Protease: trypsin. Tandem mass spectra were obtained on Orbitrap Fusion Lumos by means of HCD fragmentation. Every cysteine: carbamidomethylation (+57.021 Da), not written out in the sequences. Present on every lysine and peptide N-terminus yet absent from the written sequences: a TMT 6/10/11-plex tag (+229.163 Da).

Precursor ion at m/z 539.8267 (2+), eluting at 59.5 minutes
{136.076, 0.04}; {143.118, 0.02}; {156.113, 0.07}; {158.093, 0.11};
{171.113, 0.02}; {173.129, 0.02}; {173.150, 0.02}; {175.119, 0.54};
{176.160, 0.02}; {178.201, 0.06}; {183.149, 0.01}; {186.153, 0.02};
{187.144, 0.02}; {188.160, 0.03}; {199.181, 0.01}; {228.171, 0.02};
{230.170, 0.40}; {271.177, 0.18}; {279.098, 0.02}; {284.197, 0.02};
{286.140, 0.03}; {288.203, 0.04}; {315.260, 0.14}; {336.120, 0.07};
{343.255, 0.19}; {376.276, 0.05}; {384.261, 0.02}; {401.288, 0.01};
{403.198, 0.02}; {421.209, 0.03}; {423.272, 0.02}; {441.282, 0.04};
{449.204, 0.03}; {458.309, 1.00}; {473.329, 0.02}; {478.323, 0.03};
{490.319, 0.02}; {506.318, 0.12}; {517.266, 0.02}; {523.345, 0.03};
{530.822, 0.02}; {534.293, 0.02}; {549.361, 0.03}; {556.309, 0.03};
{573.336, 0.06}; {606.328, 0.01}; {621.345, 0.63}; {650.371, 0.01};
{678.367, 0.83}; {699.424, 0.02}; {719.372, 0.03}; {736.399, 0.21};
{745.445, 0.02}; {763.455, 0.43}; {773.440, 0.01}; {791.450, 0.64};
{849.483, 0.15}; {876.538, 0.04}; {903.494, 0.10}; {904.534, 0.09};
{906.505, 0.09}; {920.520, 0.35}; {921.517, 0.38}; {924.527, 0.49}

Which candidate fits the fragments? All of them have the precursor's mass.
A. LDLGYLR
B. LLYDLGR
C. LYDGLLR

Option: C; peptide: LYDGLLR. Ion types: b and y; matched: 6 for A, 4 for B and 12 for C.

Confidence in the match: 99%
Marked peaks: 175.119 y1 | 288.203 y2 | 401.288 y3 | 458.309 y4 | 573.336 y5 | 736.399 y6 | 343.255 b1 | 506.318 b2 | 621.345 b3 | 678.367 b4 | 791.450 b5 | 904.534 b6 | 158.093 y1-NH3 | 271.177 y2-NH3 | 384.261 y3-NH3 | 441.282 y4-NH3 | 556.309 y5-NH3 | 719.372 y6-NH3 | 773.440 b5-H2O | 315.260 a1 | 478.323 a2 | 650.371 a4 | 763.455 a5 | 876.538 a6 | 530.822 precursor-H2O^2 | 143.118 internal GL-CO | 171.113 internal GL | 279.098 internal YD | 284.197 internal GLL | 286.140 internal DGL | 336.120 internal YDG | 449.204 internal YDGL | 136.076 imm. Y | 230.170 cleaved tag